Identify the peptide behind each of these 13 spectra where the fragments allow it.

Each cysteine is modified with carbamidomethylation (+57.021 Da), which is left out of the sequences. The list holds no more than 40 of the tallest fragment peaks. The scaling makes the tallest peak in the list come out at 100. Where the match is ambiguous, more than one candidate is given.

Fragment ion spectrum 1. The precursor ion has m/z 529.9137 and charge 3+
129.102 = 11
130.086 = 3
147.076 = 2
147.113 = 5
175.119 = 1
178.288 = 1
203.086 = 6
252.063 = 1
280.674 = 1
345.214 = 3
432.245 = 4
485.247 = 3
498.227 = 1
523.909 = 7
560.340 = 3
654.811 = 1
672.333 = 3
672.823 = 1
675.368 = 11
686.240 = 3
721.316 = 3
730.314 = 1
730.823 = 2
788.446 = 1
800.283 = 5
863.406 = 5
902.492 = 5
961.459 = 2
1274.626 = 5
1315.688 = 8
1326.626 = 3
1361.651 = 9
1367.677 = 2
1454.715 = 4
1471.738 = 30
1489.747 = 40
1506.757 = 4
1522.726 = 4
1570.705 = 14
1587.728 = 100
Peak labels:
- 147.113: y1 +K
- 345.214: y3 +PT
- 432.245: y4 +S
- 560.340: y5 +K
- 280.674: y5(2+)
- 675.368: y6 +D
- 788.446: y7 +L
- 902.492: y8 +N
- 730.314: y13(2+)
- 686.240: b6
- 800.283: b7 +N
- 721.316: b13(2+)
- 129.102: y1-H2O
- 130.086: y1-NH3
- 1274.626: y12-H3PO4
- 1361.651: y13-H3PO4
- 523.909: prec-H2O(3+)
- 1587.728: prec
Best hit: KSSS[+79.9663]TDNLDKSPTK
Posterior probability: 40%
Close rivals: KSS[+79.9663]STDNLDKSPTK 25%; KS[+79.9663]SSTDNLDKSPTK 25%; KSSST[+79.9663]DNLDKSPTK 10%
Source protein: Shootin-1 (A0A913WSD3)
Precursor neutral mass: 1586.719 Da

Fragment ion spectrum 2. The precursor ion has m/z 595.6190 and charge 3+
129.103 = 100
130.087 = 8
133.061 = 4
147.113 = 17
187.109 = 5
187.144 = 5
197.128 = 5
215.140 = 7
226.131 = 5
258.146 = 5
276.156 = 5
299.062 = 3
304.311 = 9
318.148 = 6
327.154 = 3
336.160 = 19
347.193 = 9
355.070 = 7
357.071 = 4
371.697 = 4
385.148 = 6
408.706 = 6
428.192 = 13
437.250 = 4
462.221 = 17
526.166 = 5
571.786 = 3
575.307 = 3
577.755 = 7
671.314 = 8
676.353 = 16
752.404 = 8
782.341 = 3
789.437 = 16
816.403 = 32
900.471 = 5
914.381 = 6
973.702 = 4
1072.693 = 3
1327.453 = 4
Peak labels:
- 147.113: y1 +K
- 276.156: y2 +E
- 347.193: y3 +A
- 462.221: y4 +D
- 575.307: y5 +I
- 676.353: y6 +T
- 789.437: y7 +L
- 526.166: b4
- 385.148: b6(2+) +KD
- 129.103: y1-H2O
- 130.087: y1-NH3
- 258.146: y2-H2O
- 900.471: y8-NH3
- 226.131: b2-H3PO4
- 428.192: b4-H3PO4
- 671.314: b6-H3PO4
- 336.160: b6-H3PO4(2+)
Best hit: RS[+79.9663]SDKDVQLTIDAEK
Posterior probability: 85%
Close rivals: RSS[+79.9663]DKDVQLTIDAEK 15%
PTMs: phosphorylation on S2
Chemical formula: C70H122N21O31P
Precursor mass error: -0.1 ppm
Precursor neutral mass: 1783.835 Da

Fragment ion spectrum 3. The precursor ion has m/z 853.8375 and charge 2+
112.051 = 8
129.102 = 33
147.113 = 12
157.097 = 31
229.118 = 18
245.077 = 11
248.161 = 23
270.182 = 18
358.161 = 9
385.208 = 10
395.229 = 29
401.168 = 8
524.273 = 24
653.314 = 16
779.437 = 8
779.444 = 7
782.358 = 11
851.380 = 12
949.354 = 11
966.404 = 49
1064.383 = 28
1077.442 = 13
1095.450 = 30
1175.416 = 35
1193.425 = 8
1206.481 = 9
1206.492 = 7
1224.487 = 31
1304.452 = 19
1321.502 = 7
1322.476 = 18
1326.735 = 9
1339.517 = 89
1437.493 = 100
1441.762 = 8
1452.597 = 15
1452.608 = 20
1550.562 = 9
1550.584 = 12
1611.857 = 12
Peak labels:
- 147.113: y1 +K
- 248.161: y2 +T
- 395.229: y3 +F
- 524.273: y4 +E
- 653.314: y5 +E
- 782.358: y6 +E
- 949.354: y7 +S[+79.9663]
- 1064.383: y8 +D
- 1193.425: y9 +E
- 1322.476: y10 +E
- 1437.493: y11 +D
- 1550.584: y12 +I
- 157.097: b2 +GV
- 270.182: b3 +I
- 385.208: b4 +D
- 851.380: y7-H3PO4
- 966.404: y8-H3PO4
- 1095.450: y9-H3PO4
- 1175.416: y9-H2O
- 1224.487: y10-H3PO4
- 1304.452: y10-H2O
- 1339.517: y11-H3PO4
- 1452.597: y12-H3PO4
- 129.102: a2
- 229.118: internal ID
- 245.077: internal DE
- 358.161: internal IDE
Best hit: GVIDEEDS[+79.9663]EEEFTK
Posterior probability: 99%
PTMs: phosphorylation on S8
Chemical formula: C68H104N15O34P
Precursor mass error: -0.2 ppm
Source protein: RETREG1-3/ARL6IP-like N-terminal reticulon-homology domain-containing protein (A0A913YX39)
Precursor neutral mass: 1705.660 Da

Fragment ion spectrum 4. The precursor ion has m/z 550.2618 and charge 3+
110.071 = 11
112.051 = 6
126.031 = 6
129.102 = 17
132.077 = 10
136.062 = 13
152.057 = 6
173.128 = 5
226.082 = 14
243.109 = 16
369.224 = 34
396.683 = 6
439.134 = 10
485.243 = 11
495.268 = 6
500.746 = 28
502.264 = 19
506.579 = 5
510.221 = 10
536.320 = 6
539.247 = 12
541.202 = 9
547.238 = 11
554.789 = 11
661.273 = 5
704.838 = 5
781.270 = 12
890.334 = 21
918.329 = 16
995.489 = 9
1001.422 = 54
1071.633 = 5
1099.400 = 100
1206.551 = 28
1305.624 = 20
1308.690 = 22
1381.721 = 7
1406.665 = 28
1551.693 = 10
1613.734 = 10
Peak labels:
- 369.224: y3 +PPR
- 547.238: y9(2+)
- 1206.551: y10 +I
- 1305.624: y11 +V
- 1406.665: y12 +T
- 243.109: b2 +NQ
- 495.268: y5-H3PO4
- 995.489: y9-H3PO4
- 554.789: y10-H3PO4(2+)
- 1308.690: y12-H3PO4
- 226.082: b2-NH3
Best hit: NQTVINEEKGS[+79.9663]PPR
Posterior probability: 90%
PTMs: phosphorylation on S11
Chemical formula: C65H110N21O27P
Precursor mass error: +1.1 ppm
Source protein: Small subunit processome component 20 homolog (A0A913WTJ7)
Precursor neutral mass: 1647.764 Da

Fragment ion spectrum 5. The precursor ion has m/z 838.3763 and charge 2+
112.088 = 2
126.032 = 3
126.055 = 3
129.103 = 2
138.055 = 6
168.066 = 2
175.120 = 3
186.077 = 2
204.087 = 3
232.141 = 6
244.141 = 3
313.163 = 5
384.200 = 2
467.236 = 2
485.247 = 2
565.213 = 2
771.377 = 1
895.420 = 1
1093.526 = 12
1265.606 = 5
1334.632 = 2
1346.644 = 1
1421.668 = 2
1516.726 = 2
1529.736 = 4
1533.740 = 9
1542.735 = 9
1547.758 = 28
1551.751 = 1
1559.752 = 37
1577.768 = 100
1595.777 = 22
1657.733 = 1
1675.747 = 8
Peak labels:
- 175.120: y1 +R
- 232.141: y2 +G
- 895.420: y8
- 1093.526: y10 +PT
- 1265.606: y12 +AT
- 244.141: b2 +RS
- 1334.632: y13-H3PO4
- 1421.668: y14-H3PO4
- 313.163: b3-H3PO4
- 384.200: b4-H3PO4
- 485.247: b5-H3PO4
- 565.213: b5-H2O
- 1346.644: b13-H3PO4
- 1675.747: prec
- 112.088: immonium R-NH3
Best hit: RSS[+79.9663]ATPTSSFVNEGR
Posterior probability: 98%
PTMs: phosphorylation on S3
Chemical formula: C65H107N22O28P
Precursor mass error: +1.1 ppm
Source protein: Uncharacterized protein (A0A913X194)
Precursor neutral mass: 1674.738 Da

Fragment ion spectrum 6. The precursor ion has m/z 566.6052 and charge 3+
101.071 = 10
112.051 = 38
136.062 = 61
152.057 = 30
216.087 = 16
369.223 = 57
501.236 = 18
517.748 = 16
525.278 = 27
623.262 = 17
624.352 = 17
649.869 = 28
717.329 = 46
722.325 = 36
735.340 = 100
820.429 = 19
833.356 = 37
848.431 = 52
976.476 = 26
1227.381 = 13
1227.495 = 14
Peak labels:
- 369.223: y3 +PPR
- 623.262: y5 +SS[+79.9663]
- 722.325: y6 +V
- 735.340: b6
- 848.431: b7 +I
- 976.476: b8 +Q
- 525.278: y5-H3PO4
- 624.352: y6-H3PO4
- 833.356: y7-NH3
- 717.329: b6-H2O
- 820.429: a7
- 101.071: immonium Q
Best hit: RNFETSIQVSS[+79.9663]PPR
Posterior probability: 80%
Close rivals: RNFETSIQVS[+79.9663]SPPR 5%
Source protein: Uncharacterized protein (A0A913WST1)
Precursor neutral mass: 1696.794 Da

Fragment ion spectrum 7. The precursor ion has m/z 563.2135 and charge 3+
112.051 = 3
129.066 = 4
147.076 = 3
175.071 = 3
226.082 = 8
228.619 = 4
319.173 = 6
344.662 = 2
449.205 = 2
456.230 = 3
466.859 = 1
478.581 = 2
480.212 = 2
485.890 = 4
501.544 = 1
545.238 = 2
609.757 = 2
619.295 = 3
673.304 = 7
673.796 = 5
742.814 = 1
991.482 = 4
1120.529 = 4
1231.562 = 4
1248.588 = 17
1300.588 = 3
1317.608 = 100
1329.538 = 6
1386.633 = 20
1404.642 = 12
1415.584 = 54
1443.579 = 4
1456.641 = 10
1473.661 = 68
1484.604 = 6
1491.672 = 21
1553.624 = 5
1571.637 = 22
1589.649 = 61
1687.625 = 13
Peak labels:
- 319.173: y3 +GSR
- 456.230: y4 +H
- 228.619: y4(2+)
- 619.295: y5 +Y
- 545.238: y8(2+) +RFS[+79.9663]
- 609.757: y9(2+) +E
- 175.071: b2 +SS
- 344.662: y6-H3PO4(2+)
- 991.482: y8-H3PO4
- 1120.529: y9-H3PO4
- 1248.588: y10-H3PO4
- 1329.538: y10-NH3
- 1415.584: y11-H3PO4
- 147.076: a2
- 1687.625: prec
Best hit: SSS[+79.9663]QERFS[+79.9663]YHGSR
Posterior probability: 80%
Close rivals: S[+79.9663]SSQERFS[+79.9663]YHGSR 15%
Source protein: G-protein coupled receptors family 1 profile domain-containing protein (A0A913X7H3)
Precursor neutral mass: 1686.619 Da

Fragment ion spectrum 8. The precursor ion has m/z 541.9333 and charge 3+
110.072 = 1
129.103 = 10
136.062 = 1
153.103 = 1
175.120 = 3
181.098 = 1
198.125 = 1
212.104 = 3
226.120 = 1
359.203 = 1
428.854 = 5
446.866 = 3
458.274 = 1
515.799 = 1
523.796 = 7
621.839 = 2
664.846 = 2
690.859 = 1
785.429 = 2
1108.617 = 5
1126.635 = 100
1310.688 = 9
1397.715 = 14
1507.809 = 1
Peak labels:
- 175.120: y1 +R
- 359.203: y3 +PS
- 458.274: y4 +V
- 1126.635: y10
- 664.846: y12(2+) +SD
- 785.429: y7-NH3
- 1108.617: y10-H2O
- 1310.688: y12-H2O
- 1397.715: y13-H3PO4
- 198.125: b2-H3PO4
- 212.104: internal PN
Best hit: KS[+79.9663]SDPNLSTRVPSR
Posterior probability: 80%
Close rivals: KSS[+79.9663]DPNLSTRVPSR 5%
Source protein: Uncharacterized protein (A0A913Y5J5)
Precursor neutral mass: 1622.778 Da

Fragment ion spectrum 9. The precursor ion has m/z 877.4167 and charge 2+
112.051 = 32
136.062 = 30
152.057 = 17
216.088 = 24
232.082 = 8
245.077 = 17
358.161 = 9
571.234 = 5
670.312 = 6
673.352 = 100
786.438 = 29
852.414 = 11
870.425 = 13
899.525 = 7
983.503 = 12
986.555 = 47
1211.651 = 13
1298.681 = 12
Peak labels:
- 673.352: y6
- 786.438: y7 +L
- 899.525: y8 +I
- 986.555: y9 +S
- 245.077: b2 +DE
- 358.161: b3 +L
- 571.234: b6-H3PO4
- 670.312: b7-H3PO4
- 870.425: b9-H3PO4
- 983.503: b10-H3PO4
Best hit: DELSGS[+79.9663]VSILPSNDIK
Posterior probability: 80%
Close rivals: DELS[+79.9663]GSVSILPSNDIK 20%
Source protein: DUF885 domain-containing protein (A0A913WUT2)
Precursor neutral mass: 1752.819 Da

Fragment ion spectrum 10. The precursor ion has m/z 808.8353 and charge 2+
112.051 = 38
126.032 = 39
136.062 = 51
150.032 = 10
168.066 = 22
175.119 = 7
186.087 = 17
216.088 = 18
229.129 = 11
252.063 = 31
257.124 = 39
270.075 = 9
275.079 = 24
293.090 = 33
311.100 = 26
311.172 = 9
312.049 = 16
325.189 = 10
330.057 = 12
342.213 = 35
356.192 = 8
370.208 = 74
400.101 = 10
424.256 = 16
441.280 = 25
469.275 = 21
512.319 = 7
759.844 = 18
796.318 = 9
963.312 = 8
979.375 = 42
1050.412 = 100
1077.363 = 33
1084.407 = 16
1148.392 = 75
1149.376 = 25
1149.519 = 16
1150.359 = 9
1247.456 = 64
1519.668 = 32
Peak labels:
- 175.119: y1 +R
- 796.318: y6
- 963.312: y7 +S[+79.9663]
- 1077.363: y8 +N
- 1148.392: y9 +A
- 1247.456: y10 +V
- 186.087: b3 +GGA
- 257.124: b4 +A
- 370.208: b5 +L
- 469.275: b6 +V
- 979.375: y8-H3PO4
- 1050.412: y9-H3PO4
- 229.129: a4
- 342.213: a5
- 441.280: a6
- 759.844: prec-H3PO4(2+)
Best hit: GGAALVANS[+79.9663]EEEM[+15.9949]SR
Posterior probability: 80%
Close rivals: GGAALVANSEEEM[+15.9949]S[+79.9663]R 20%
Source protein: PH domain-containing protein (A0A913Y751)
Precursor neutral mass: 1615.656 Da

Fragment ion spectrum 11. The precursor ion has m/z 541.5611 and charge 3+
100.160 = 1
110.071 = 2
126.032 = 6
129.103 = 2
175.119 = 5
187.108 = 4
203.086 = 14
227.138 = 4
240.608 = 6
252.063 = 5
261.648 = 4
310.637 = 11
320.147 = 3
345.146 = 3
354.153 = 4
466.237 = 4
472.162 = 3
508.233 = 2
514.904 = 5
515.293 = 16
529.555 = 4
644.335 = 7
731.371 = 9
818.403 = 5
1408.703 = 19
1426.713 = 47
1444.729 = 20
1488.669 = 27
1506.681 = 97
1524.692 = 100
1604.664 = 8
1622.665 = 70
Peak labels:
- 175.119: y1 +R
- 515.293: y5
- 644.335: y6 +E
- 731.371: y7 +S
- 818.403: y8 +S
- 240.608: b3(2+) +RRS[+79.9663]
- 227.138: b4-H3PO4(2+)
- 310.637: b5-H3PO4(2+)
- 354.153: b6-H3PO4(2+)
- 1622.665: prec
Best hit: RRS[+79.9663]AS[+79.9663]SSSEGSPVR
Posterior probability: 80%
Close rivals: RRS[+79.9663]ASS[+79.9663]SSEGSPVR 10%
Precursor neutral mass: 1621.661 Da

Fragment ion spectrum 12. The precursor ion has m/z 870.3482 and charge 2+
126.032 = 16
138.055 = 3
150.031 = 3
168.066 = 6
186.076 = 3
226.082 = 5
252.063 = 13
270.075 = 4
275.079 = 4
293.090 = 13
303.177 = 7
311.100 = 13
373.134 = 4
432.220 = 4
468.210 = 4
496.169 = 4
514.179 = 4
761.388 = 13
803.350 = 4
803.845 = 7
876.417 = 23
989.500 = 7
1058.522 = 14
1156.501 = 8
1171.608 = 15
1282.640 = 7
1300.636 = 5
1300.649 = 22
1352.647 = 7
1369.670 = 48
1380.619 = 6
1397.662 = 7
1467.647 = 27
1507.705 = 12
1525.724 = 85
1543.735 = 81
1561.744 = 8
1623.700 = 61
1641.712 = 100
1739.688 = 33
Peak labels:
- 303.177: y2 +QR
- 432.220: y3 +E
- 761.388: y6 +SNK
- 876.417: y7 +D
- 989.500: y8 +I
- 1156.501: y9 +S[+79.9663]
- 1058.522: y9-H3PO4
- 1171.608: y10-H3PO4
- 1300.649: y11-H3PO4
- 1380.619: y11-H2O
- 1467.647: y12-H3PO4
- 373.134: b4-H3PO4
- 1739.688: prec
Best hit: SSS[+79.9663]ELS[+79.9663]IDSNKEQR
Posterior probability: 60%
Close rivals: S[+79.9663]SSELS[+79.9663]IDSNKEQR 30%; SS[+79.9663]SELS[+79.9663]IDSNKEQR 5%
Source protein: ZZ-type domain-containing protein (A0A913X9F1)
Precursor neutral mass: 1738.682 Da

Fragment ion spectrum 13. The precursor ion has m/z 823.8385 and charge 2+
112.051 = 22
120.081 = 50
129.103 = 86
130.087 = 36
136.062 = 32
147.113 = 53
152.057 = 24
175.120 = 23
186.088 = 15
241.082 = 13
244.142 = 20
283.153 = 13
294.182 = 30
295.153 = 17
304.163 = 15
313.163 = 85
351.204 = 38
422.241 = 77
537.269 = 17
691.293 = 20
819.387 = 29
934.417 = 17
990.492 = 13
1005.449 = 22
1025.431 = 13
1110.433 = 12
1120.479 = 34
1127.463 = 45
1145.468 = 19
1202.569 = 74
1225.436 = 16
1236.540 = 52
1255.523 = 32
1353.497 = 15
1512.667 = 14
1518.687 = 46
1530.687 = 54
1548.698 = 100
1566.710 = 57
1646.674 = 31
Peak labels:
- 147.113: y1 +K
- 294.182: y2 +F
- 351.204: y3 +G
- 422.241: y4 +A
- 537.269: y5 +D
- 1236.540: y11
- 244.142: b2 +RS
- 1225.436: b10
- 1353.497: b12 +AG
- 129.103: y1-H2O
- 130.087: y1-NH3
- 313.163: b3-H3PO4
- 1127.463: b10-H3PO4
- 1255.523: b12-H3PO4
- 1646.674: prec
- 120.081: immonium F
Best hit: RSS[+79.9663]PNTEEEDAGFK
Posterior probability: 95%
PTMs: phosphorylation on S3
Chemical formula: C64H100N19O30P
Precursor mass error: +0.2 ppm
Source protein: Uncharacterized protein (A0A913XWQ0)
Precursor neutral mass: 1645.662 Da

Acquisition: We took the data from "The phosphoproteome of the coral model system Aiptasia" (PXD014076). The material is from Exaiptasia diaphana. Protease for the digest: trypsin. The peak lists were processed by MaxQuant, which moves fragments of known charge to their 1+ m/z.